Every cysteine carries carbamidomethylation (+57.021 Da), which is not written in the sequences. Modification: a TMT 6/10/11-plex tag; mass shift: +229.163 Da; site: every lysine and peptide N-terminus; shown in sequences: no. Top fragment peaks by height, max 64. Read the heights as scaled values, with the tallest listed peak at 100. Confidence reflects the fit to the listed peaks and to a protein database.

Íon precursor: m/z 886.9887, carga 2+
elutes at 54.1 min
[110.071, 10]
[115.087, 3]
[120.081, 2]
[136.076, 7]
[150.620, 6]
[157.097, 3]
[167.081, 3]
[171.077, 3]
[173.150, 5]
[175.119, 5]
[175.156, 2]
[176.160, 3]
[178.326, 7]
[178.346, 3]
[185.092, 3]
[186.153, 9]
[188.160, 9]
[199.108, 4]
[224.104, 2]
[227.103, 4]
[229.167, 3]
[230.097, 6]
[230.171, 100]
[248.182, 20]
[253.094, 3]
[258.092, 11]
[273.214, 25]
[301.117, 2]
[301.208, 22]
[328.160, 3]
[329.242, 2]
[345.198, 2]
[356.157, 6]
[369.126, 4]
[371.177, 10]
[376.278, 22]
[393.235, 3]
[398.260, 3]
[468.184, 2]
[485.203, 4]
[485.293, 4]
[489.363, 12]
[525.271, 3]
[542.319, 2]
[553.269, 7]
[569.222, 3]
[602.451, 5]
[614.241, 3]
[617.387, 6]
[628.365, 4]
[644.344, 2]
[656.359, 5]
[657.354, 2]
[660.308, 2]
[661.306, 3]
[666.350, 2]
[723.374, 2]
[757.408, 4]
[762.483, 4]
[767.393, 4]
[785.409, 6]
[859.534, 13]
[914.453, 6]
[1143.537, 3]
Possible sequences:
- APSGNEEPCLLK [99%]
PTMs: only the fixed ones
Elemental formula: C71[13C]8H131N17[15N]2O24S
Error: +4.8 ppm
Bonds covered: 11 of 11
From protein: Filamin-C (FLNC, Q14315)
Species: Homo sapiens
Labelled peaks: intact tag 230.171 | a1 273.214 | internal-GNE 301.117 | b1 301.208 | internal-PSGN 356.157 | internal-PCL 371.177 | y1 376.278 | b2 398.260 | internal-PSGNE 485.203 | b3 485.293 | y2 489.363 | b4 542.319 | y3 602.451 | a5 628.365 | b5 656.359 | a6 757.408 | y4 762.483 | b6-H2O 767.393 | b6 785.409 | y5 859.534 | b7 914.453

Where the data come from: Origin (species): Homo sapiens. The sample: material: lower extremity artery. Digestion was done with trypsin. Acquired on TripleTOF 5600 with HCD.